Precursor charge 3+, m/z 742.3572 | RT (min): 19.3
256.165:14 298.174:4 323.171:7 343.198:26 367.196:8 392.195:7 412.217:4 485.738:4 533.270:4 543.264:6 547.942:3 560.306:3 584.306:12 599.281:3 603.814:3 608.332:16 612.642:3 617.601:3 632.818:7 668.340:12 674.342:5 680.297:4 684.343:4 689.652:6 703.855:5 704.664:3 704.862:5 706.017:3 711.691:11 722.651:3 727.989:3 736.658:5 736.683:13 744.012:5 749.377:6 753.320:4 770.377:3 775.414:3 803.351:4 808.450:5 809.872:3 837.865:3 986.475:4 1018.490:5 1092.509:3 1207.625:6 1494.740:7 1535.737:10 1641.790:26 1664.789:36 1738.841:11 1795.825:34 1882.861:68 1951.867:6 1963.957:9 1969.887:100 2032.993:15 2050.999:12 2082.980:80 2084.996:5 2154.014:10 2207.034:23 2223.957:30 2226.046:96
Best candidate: AALSSMEEAEHFNSLGALYGK
How sure: 0.99
Close rivals: none close
Modified residues: none
Chemical formula: C97H149N25O33S
Mass error: +1.2 ppm
Cleavages seen: 14 of 20
Protein: Alanine racemase (Amuc_1850, B2UN53)
Residues: 103-123
Precursor neutral mass: 2224.050 Da
Order taken from the database: H11-N13, S14-L15, A17-L18, Y19-K21
Fragment ions:
256.165: b(3)
343.198: b(4)
367.196: y(3)
412.217: b(5)-H2O
543.264: b(6)-H2O
603.814: y(11)++
608.332: y(6)
668.340: y(12)++
703.855: y(13)++
736.683: precursor-NH3+++
808.450: y(8)
837.865: b(16)++
1535.737: y(14)
1664.789: y(15)
1795.825: y(16)
1882.861: y(17)
1951.867: y(18)-H2O
1969.887: y(18)
2082.980: y(19)
2154.014: y(20)

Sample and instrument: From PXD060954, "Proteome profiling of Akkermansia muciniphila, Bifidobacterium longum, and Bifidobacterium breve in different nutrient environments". Derived from Akkermansia muciniphila ATCC BAA-835. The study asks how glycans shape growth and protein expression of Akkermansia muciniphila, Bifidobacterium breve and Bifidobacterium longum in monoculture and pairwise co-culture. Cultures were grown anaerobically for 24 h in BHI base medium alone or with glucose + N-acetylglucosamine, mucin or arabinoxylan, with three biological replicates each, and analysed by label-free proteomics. Sample details: strain: ATCC BAA-835; treatment: monoculture; medium: BHI base medium; material: cell pellet; time: 24 h. The sample was digested using trypsin. Instrument = timsTOF Pro.